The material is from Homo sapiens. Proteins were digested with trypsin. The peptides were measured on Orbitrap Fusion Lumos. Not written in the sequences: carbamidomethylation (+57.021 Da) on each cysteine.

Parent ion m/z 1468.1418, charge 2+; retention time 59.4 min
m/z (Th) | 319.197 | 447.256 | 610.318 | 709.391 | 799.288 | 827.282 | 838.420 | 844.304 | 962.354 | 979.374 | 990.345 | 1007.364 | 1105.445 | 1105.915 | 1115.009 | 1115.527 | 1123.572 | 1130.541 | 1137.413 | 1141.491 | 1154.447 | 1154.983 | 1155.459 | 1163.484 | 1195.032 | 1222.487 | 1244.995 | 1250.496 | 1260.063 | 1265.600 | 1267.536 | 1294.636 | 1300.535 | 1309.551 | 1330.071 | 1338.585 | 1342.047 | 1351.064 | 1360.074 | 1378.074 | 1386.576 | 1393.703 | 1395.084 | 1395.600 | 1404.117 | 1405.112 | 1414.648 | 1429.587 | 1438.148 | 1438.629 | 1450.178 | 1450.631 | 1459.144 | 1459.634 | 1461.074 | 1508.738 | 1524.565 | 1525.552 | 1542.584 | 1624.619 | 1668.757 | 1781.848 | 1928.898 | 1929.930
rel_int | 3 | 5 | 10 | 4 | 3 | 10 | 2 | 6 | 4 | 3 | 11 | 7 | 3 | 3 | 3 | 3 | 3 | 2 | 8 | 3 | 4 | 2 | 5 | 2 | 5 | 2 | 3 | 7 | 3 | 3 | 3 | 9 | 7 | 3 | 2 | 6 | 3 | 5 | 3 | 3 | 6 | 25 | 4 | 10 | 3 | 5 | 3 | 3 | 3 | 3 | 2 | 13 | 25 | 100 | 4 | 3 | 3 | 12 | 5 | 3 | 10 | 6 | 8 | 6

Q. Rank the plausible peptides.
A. QMGTECHYFICDVGNREEVYQTAK (99%)

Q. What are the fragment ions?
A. 319.197 y3, 447.256 y4, 610.318 y5, 709.391 y6, 827.282 b7-NH3, 838.420 y7, 844.304 b7, 979.374 a8, 990.345 b8-NH3, 1007.364 b8, 1105.445 b18-NH3++, 1115.009 y18++, 1123.572 y9, 1137.413 b9-NH3, 1154.447 b9, 1154.983 b19-NH3++, 1155.459 b9 13C, 1163.484 b19++, 1195.032 y19++, 1244.995 b20++, 1250.496 b10-NH3, 1267.536 b10, 1294.636 y11, 1300.535 b21-NH3++, 1330.071 y22-NH3++, 1338.585 y22++, 1351.064 b22-NH3++, 1386.576 b23-NH3++, 1393.703 y12, 1395.084 b23++, 1395.600 y23-NH3++, 1404.117 y23++, 1459.144 prec-H2O++, 1459.634 prec-NH3++, 1508.738 y13, 1524.565 b12-H2O, 1525.552 b12-NH3, 1542.584 b12, 1624.619 b13-NH3, 1668.757 y14, 1781.848 y15, 1928.898 y16

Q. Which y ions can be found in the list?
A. y3, y4, y5, y6, y7, y9, y11, y12, y13, y14, y15, y16, y18, y19, y22 and y23.

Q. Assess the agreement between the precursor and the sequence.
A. The expected m/z is 1468.1440, making the error -1.5 ppm.

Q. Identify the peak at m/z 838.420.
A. At m/z 838.420: y7, corresponding to the last 7 residues (EVYQTAK), charge 1+.